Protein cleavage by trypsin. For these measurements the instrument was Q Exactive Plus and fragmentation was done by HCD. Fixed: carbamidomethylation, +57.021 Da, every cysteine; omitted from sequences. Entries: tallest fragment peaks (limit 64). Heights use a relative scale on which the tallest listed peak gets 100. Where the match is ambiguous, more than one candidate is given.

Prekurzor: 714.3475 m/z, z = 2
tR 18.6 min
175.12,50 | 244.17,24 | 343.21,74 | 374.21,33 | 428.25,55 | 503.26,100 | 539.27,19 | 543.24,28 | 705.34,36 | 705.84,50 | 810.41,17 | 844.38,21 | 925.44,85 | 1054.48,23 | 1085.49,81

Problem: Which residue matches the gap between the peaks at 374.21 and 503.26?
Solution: For a gap of 129.05, the match is glutamate (E), with residue mass 129.04.

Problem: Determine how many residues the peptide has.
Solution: It has 13 residues.

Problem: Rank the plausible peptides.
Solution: VSRPGSPEDEAQR
Estimated probability: 0.99

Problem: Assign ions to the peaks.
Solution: y(4) = 503.26, b(9) = 925.44, y(10) = 1085.49, b(3) = 343.21, precursor-H2O²⁺ iso1 = 705.84, y(1) = 175.12, precursor-H2O²⁺ = 705.34, y(3) = 374.21, y(10)²⁺ = 543.24, b(10) = 1054.48, y(7) = 844.38, b(8) = 810.41

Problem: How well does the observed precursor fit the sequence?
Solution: Calculated m/z 714.3473 implies an error of +0.3 ppm.

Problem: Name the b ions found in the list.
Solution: b3, b8, b9 and b10.

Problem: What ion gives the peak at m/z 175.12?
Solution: m/z 175.12 corresponds to y(1), i.e. the last residue (R), charge 1+.